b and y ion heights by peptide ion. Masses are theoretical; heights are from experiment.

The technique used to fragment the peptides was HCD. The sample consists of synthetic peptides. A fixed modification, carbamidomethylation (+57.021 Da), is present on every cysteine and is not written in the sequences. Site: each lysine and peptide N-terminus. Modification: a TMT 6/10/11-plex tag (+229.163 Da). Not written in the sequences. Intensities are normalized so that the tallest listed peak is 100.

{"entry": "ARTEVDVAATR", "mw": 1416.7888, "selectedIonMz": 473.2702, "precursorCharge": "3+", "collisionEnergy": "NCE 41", "peakList": {"451.251": [100, "b6(2+)"], "175.119": [38, "y1"], "517.309": [37, "y5"], "418.241": [30, "y4"], "632.336": [29, "y6"], "536.303": [24, "b8(2+)"], "500.785": [21, "b7(2+)"], "344.203": [16, "b4(2+)"], "347.204": [12, "y3"], "901.494": [10, "b6"], "731.405": [9, "y7"], "229.158": [8, "b2(2+)"], "571.822": [6, "b9(2+)"], "276.167": [5, "y2"], "301.207": [5, "b1"], "961.495": [5, "y9"], "860.447": [4, "y8"], "393.737": [3, "b5(2+)"], "687.399": [3, "b4"], "1000.562": [3, "b7"], "279.682": [2, "b3(2+)"], "1071.600": [2, "b8"], "786.467": [1, "b5"]}}

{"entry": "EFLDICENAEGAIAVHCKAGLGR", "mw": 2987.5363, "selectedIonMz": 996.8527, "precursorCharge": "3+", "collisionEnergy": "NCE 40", "peakList": {"734.392": [100, "b4"], "847.476": [37, "b5"], "359.213": [32, "b1"], "506.281": [25, "b2"], "1127.630": [20, "y8"], "1297.736": [17, "y10"], "619.365": [15, "b3"], "1007.507": [15, "b6"], "175.119": [13, "y1"], "990.572": [12, "y7"], "1136.550": [12, "b7"], "834.464": [11, "y14(2+)"], "564.319": [10, "y8(2+)"], "1226.699": [10, "y9"], "473.283": [9, "y5"], "402.246": [8, "y4"], "1250.592": [8, "b8"], "1538.879": [7, "y13"], "649.372": [6, "y10(2+)"], "830.541": [6, "y6"], "613.853": [5, "y9(2+)"], "1071.541": [4, "y18(2+)"], "1321.630": [4, "b9"], "1410.820": [4, "y11"], "705.914": [3, "y11(2+)"], "741.432": [3, "y12(2+)"], "232.140": [2, "y2"], "769.943": [2, "y13(2+)"]}}

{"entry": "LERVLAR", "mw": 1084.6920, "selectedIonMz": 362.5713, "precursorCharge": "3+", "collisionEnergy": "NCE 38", "peakList": {"175.119": [100, "y1"], "359.240": [39, "y3"], "458.309": [36, "y4"], "343.254": [33, "b1"], "314.703": [31, "b3(2+)"], "246.156": [27, "y2"], "472.297": [25, "b2"], "307.708": [17, "y5(2+)"], "364.237": [10, "b4(2+)"], "372.230": [9, "y6(2+)"], "420.779": [9, "b5(2+)"]}}